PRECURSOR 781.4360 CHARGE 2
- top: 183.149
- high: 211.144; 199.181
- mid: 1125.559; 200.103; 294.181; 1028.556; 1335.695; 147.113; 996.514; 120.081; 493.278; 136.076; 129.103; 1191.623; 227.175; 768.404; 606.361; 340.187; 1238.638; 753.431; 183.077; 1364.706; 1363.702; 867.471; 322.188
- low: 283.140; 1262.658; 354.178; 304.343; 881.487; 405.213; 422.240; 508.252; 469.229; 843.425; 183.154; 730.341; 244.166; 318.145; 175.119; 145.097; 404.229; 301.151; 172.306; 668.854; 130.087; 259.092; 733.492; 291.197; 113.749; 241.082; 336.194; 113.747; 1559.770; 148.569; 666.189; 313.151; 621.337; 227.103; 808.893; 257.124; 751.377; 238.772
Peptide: ILPLEENFLAQFK 99%
Mods: none
Formula: C75H116N16O20
Calculated monoisotopic mass: 1560.8552 Da
Explained intensity: 43%
Bond coverage: 11 of 12
Stretches of unproven order: none
Ion assignments:
  147.11 y1
  294.18 y2
  422.24 y3
  493.28 y4
  606.36 y5
  753.43 y6
  867.47 y7
  996.51 y8
  1125.56 y9
  1238.64 y10
  1335.70 y11
  227.18 b2
  129.10 y1-18
  130.09 y1-17
  404.23 y3-18
  405.21 y3-17
  199.18 a2
  340.19 PLE internal
  469.23 PLEE internal
  730.34 PLEENF internal
  120.08 Imm-F

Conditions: The protease used was trypsin. Instrument for these spectra: Q Exactive.